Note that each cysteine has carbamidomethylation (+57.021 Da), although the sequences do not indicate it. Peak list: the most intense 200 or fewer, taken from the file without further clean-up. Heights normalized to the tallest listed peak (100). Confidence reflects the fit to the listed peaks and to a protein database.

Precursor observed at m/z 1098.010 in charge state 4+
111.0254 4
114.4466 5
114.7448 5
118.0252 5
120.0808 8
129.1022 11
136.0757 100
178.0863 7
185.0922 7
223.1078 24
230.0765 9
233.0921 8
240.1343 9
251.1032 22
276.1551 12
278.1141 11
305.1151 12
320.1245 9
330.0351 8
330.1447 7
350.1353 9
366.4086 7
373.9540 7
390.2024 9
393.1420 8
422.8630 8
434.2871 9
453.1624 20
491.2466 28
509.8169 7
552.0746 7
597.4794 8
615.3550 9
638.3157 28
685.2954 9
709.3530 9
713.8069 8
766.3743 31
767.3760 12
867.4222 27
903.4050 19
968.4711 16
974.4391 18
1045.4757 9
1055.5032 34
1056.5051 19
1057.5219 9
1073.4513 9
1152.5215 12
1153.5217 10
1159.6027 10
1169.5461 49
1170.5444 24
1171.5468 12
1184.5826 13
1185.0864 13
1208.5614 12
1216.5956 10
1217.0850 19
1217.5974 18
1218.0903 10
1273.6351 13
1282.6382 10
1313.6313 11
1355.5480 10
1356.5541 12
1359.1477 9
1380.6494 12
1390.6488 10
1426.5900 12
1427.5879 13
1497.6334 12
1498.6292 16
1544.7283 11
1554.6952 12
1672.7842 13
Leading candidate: unidentified
Precursor neutral mass: 4388.011 Da

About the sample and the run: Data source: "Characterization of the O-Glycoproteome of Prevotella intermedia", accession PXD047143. Organism: Prevotella intermedia ATCC 25611 = DSM 20706. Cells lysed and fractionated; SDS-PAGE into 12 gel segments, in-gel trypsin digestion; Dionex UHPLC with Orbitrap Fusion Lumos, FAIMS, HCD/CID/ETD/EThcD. Sample details: strain: ATCC 25611. Proteins were digested with trypsin. Note that the instrument was Orbitrap Fusion Lumos.